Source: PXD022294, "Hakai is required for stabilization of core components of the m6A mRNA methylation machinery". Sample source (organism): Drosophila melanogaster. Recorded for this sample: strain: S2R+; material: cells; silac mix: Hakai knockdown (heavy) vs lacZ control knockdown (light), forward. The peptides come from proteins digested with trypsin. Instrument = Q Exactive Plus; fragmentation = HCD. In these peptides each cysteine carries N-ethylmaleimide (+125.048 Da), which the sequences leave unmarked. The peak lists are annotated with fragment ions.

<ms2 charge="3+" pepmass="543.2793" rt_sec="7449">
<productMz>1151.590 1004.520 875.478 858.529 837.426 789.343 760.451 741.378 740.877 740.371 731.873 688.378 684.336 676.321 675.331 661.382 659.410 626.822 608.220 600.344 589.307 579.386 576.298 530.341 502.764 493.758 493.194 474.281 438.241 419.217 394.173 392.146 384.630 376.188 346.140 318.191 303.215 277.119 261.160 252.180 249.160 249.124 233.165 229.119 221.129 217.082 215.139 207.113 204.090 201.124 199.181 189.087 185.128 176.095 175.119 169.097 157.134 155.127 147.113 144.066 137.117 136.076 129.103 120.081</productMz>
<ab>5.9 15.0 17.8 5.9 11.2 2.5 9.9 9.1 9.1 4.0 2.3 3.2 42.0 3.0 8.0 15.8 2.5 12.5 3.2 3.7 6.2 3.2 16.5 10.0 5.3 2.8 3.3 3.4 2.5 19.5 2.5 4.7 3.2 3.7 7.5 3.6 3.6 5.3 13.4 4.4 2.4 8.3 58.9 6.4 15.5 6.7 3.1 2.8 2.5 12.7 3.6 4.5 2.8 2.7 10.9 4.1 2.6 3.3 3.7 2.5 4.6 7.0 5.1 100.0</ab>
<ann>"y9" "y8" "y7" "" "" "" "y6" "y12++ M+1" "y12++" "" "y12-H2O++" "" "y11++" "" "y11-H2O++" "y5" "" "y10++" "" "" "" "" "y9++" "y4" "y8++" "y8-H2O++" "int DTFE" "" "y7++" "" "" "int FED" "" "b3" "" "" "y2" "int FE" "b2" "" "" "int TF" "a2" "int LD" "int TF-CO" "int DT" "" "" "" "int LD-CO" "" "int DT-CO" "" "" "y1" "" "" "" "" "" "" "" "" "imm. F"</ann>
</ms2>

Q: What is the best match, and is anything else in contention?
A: FLDTFEDVMNLKR, probability 99%

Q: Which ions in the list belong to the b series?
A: b2 and b3.

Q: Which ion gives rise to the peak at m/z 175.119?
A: At m/z 175.119: y1, corresponding to the last residue (R), charge 1+.